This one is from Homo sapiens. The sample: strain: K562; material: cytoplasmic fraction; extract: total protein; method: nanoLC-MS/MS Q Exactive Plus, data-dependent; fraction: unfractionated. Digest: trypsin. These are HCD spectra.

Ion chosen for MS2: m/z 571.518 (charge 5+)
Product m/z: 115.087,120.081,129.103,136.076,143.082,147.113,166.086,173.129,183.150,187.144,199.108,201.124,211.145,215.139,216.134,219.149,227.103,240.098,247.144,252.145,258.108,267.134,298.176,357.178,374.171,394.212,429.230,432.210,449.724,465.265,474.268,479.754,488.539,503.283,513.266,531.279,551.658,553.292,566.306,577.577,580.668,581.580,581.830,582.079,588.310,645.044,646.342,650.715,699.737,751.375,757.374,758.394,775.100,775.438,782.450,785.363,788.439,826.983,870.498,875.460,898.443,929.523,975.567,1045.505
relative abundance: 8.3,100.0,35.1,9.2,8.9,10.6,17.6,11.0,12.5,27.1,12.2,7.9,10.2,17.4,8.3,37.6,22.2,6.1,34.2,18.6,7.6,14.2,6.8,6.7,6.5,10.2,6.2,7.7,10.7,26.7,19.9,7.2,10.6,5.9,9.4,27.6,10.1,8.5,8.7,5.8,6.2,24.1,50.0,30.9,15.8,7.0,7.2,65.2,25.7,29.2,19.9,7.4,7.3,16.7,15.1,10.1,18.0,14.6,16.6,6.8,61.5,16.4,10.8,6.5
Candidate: SKESVPEFPLSPPKKKDLSLEEIQK
P(correct): 0.90
Monoisotopic mass: 2852.5535 Da; Intensity explained: 38%; Bond coverage: 9 of 24; Source protein: Stathmin (STMN1, P16949); Residues: 28-52; Taxon: Homo sapiens
What each peak is: y1 at 147.113 | y5 at 646.342 | y14++ at 826.983 | y14+++ at 551.658 | y15++ at 870.498 | y15+++ at 580.668 | y17++ at 975.567 | y17+++ at 650.715 | y18+++ at 699.737 | y20+++ at 775.100 | b2 at 216.134 | b4 at 432.210 | b5 at 531.279 | b7 at 757.374 | y1-H2O at 129.103 | b2-NH3 at 199.108 | b5-H2O at 513.266 | a5 at 503.283 | internal PLS at 298.176 | internal PEF at 374.171 | immonium F at 120.081 | y20+++ M+1 at 775.438